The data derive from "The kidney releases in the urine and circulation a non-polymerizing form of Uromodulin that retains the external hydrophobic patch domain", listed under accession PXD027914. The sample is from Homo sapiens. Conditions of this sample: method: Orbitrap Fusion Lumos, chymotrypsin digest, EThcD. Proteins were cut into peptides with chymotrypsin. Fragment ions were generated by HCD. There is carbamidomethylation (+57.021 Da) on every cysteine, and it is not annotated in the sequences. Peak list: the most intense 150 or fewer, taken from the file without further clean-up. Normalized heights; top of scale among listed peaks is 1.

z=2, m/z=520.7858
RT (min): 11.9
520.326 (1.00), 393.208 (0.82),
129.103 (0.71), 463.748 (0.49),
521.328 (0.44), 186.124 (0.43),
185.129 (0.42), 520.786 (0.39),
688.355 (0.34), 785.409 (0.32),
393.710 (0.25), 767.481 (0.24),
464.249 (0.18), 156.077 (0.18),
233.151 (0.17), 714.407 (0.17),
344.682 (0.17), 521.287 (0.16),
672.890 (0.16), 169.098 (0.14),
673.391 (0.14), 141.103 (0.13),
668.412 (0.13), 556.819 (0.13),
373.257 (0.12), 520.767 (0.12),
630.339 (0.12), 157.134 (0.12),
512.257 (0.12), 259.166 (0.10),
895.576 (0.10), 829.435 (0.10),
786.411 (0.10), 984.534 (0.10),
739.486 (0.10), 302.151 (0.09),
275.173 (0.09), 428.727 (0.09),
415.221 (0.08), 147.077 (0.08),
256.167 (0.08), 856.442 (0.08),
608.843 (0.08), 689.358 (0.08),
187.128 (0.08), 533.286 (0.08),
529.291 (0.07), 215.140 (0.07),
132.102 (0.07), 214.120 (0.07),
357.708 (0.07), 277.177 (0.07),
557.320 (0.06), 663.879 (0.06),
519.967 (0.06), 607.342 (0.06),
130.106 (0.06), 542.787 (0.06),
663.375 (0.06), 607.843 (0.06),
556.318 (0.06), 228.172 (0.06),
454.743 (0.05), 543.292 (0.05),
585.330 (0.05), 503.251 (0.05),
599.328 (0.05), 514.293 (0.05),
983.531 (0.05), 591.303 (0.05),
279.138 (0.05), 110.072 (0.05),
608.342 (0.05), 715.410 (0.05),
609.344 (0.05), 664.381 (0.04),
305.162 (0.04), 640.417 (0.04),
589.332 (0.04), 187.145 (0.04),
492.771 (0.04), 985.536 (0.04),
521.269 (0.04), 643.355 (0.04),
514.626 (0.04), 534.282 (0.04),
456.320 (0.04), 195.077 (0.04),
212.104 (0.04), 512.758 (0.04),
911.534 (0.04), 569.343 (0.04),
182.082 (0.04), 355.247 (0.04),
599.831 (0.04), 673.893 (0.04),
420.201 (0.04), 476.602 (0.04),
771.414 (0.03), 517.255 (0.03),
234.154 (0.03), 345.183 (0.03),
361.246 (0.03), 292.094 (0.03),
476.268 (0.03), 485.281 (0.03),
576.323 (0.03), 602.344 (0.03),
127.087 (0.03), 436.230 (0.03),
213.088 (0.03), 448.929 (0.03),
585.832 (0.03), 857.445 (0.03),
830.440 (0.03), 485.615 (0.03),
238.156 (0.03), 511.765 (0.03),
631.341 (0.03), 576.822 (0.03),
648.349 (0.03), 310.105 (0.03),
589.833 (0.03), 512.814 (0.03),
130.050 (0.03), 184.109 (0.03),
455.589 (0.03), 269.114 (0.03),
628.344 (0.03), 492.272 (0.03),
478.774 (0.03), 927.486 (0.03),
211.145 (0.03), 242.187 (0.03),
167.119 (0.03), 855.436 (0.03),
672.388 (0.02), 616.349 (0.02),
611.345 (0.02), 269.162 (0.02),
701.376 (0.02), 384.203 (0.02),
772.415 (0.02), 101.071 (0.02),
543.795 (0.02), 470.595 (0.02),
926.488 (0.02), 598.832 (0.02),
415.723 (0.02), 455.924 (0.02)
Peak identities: 101.071 is Imm-Q, 110.072 is Imm-H, 156.077 is y1, 157.134 is a2, 167.119 is b2-H2O, 185.129 is b2, 228.172 is a3, 238.156 is b3-H2O, 256.167 is b3, 269.162 is y2, 344.682 is y6++, 345.183 is y6++ 13C, 393.208 is y7++, 393.710 is y7++ 13C, 420.201 is internal PGHQ, 428.727 is y8++, 436.230 is internal GHQL, 517.255 is y4-NH3, 520.786 is prec++, 521.287 is prec++ 13C, 533.286 is internal PGHQL, 534.282 is y4, 591.303 is y5, 630.339 is internal PPGHQL, 631.341 is internal PPGHQL 13C, 688.355 is y6, 689.358 is y6 13C, 785.409 is y7, 786.411 is y7 13C, 856.442 is y8, 857.445 is y8 13C, 927.486 is y9
Putative peptide: LAAPPGHQLH (0.99)
Mods: none; Chemical formula: C47H73N15O12; Calculated monoisotopic mass: 1039.5563 Da; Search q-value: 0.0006; From protein: Alpha-2-HS-glycoprotein (AHSG, P02765)